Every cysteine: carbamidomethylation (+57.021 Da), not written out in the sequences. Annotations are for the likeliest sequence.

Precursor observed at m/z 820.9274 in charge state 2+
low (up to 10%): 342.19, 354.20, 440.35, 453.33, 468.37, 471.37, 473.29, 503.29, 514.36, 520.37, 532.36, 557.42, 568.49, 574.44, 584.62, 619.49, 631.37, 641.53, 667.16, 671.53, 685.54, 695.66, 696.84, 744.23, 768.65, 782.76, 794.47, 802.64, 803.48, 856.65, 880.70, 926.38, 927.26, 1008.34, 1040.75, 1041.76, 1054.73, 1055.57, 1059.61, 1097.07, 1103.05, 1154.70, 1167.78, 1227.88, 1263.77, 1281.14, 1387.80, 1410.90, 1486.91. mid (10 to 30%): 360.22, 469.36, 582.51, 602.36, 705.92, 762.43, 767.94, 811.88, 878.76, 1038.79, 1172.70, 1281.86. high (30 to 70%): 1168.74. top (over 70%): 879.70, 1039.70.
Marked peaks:
  1039.70 y9
  879.70 y8
  1168.74 y10
  762.43 b6
  582.51 y5
  1281.86 y11
  602.36 b5
  469.36 y4
  1172.70 b10
  705.92 y12 2+
  811.88 parent-H2O 2+
  360.22 b3
  1059.61 b9
  473.29 b4
  1154.70 b10-H2O
  1410.90 y12
  520.37 y9 2+
  695.66 y6
  1486.91 b13
  1040.75 y9 isotope
  574.44 a5
  342.19 b3-H2O
  440.35 y8 2+
  641.53 y11 2+
  696.84 y6 isotope
  1263.77 y11-H2O
  1387.80 b12
  880.70 y8 isotope
Possible sequences:
#1 MVELECPSIISQVK[+8.0142] (confidence 99%)
Mods: a heavy SILAC label on K14
Precursor error: -0.1 ppm
Share of listed intensity explained: 73%
Measured neutral mass: 1639.840 Da
Stretches of unproven order: M1-V2, P7-S8, S11-Q12

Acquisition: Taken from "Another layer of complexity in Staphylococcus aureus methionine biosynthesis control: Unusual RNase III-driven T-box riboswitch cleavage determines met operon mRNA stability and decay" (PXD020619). The sample was taken from Staphylococcus aureus subsp. aureus str. Newman. Sample details: strain: Newman; material: cells; medium: chemically defined medium without methionine; treatment: methionine addition after methionine deprivation; dose: 10 mM methionine. The peptides come from proteins digested with trypsin. MS2 resolution: low (0.5 m/z tolerance).